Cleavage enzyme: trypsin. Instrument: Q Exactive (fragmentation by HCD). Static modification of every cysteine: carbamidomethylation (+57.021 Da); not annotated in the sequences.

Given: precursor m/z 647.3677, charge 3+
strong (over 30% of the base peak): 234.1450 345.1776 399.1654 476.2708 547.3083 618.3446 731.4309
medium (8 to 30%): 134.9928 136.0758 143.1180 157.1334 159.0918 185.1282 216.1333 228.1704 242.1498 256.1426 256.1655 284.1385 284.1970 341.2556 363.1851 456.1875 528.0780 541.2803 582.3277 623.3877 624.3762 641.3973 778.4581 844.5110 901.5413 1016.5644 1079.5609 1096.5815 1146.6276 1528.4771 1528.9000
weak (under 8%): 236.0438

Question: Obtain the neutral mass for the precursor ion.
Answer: M = (m/z − 1.00728) × 3 = 1939.081 Da.

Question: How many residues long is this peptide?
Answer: Number of residues: 18.

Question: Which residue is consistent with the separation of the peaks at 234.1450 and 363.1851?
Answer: The gap is 129.0401, which matches glutamate (E), residue mass 129.0426.

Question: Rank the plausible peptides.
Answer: VKLQATPWDGILAALESK - confident

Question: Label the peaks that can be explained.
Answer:
y6: 618.3446
y7: 731.4309
y2: 234.1450
y5: 547.3083
y4: 476.2708
y3-18: 345.1776
int. PWD: 399.1654
int. LAA: 256.1655
int. PW: 284.1385
b10: 1096.5815
int. PWDG: 456.1875
y9: 901.5413
int. LA-28: 157.1334
b6: 641.3973
immonium W: 159.0918
int. LA: 185.1282
y10: 1016.5644
y3: 363.1851
y8: 844.5110
int. PW-28: 256.1426
b2: 228.1704
b3: 341.2556
b10-17: 1079.5609
y2-18: 216.1333
b6-17: 624.3762
int. LQ: 242.1498
b6-18: 623.3877
int. GIL: 284.1970

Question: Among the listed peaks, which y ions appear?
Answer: y2, y3, y4, y5, y6, y7, y8, y9 and y10.

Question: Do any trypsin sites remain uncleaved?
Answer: 1 found, after K2.

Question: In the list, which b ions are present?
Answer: b2, b3, b6 and b10.